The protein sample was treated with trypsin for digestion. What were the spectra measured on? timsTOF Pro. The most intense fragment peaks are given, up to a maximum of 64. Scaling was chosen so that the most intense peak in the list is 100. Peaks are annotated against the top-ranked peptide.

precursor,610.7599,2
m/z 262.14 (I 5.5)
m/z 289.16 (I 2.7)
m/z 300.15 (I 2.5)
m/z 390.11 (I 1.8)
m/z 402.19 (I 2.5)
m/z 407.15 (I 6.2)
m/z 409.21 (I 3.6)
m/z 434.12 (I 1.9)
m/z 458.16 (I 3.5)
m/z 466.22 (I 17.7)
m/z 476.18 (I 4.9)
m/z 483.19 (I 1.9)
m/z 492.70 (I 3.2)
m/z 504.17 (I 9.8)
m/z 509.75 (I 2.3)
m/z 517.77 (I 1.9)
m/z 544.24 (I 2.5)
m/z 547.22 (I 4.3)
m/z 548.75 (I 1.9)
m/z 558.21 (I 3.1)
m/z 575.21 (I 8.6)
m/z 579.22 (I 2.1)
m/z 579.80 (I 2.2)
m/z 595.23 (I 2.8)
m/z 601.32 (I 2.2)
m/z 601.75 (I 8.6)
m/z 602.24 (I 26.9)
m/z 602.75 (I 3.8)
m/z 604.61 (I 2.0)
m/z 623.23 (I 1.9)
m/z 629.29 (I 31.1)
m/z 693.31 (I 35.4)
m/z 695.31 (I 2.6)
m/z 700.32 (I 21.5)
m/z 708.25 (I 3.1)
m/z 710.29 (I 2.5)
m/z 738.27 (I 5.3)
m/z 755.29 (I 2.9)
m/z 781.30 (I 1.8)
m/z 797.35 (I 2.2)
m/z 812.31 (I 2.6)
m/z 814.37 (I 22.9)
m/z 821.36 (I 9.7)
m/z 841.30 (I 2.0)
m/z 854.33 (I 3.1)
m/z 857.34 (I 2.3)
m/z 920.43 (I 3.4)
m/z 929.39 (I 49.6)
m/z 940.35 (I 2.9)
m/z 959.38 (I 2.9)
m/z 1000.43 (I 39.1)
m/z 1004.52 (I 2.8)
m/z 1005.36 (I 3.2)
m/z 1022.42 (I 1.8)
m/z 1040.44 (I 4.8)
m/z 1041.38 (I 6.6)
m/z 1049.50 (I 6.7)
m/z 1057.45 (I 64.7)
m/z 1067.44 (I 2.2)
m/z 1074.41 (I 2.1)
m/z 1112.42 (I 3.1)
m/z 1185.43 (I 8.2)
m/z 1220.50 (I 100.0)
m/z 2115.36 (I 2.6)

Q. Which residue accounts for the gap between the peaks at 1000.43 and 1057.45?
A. With a residue mass of 57.02, glycine (G) matches the gap of 57.02.

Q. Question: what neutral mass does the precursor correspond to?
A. The m/z less the proton mass (1.00728), all multiplied by 2, is 1219.505 Da.

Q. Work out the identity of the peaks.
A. 1057.45 is y10, 929.39 is y8, 1000.43 is y9, 629.29 is y5, 602.24 is prec-NH3(2+), 814.37 is y7, 700.32 is y6, 466.22 is y4, 504.17 is b5-NH3, 575.21 is b6-NH3, 601.75 is prec-H2O(2+), 407.15 is b4, 262.14 is y2, 738.27 is b7-NH3, 409.21 is y3, 755.29 is b7, 959.38 is b9, 812.31 is b8, 797.35 is y7-NH3, 1074.41 is b10

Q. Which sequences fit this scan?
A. YGADNAYGFDK
Confidence: almost certain, 99%
Could also be: -

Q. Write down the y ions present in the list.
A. y2, y3, y4, y5, y6, y7, y8, y9 and y10.